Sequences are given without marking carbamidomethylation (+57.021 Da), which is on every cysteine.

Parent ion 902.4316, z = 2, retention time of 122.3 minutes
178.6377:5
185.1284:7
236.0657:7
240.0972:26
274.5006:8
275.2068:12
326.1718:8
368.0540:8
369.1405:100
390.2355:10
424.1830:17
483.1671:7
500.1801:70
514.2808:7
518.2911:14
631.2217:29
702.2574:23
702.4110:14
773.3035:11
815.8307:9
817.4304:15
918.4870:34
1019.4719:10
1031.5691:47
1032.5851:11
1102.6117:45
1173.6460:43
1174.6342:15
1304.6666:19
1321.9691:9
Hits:
  [Gln->pyro-Glu]-QQEMMAALTDAIQDKK (99%)
Modifications: cyclisation to pyroglutamate on the N-terminus; Molecular formula: C75H126N20O27S2; Calculated mass: 1802.8543 Da; Error: -3.1 ppm; Intensity explained: 81%; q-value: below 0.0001; Protein: Stalled ribosome sensor GCN1 (GCN1, Q92616); Position in protein: 1415-1430; Species: Homo sapiens
Peaks accounted for:
178.6377:5 ?
185.1284:7 internal-AL
236.0657:7 ?
240.0972:26 b2
274.5006:8 ?
275.2068:12 y2
326.1718:8 ?
368.0540:8 ?
369.1405:100 b3
390.2355:10 y3
424.1830:17 ?
483.1671:7 ?
500.1801:70 b4
514.2808:7 ?
518.2911:14 y4
631.2217:29 b5
702.2574:23 b6
702.4110:14 y6
773.3035:11 b7
815.8307:9 ?
817.4304:15 y7
918.4870:34 y8
1019.4719:10 ?
1031.5691:47 y9
1032.5851:11 ?
1102.6117:45 y10
1173.6460:43 y11
1174.6342:15 ?
1304.6666:19 y12
1321.9691:9 ?

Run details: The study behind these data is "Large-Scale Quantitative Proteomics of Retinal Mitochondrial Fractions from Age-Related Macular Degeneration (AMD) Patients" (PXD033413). The sample originates from Homo sapiens. Enzymatic digestion was performed using trypsin. Instrument | Orbitrap Fusion Lumos.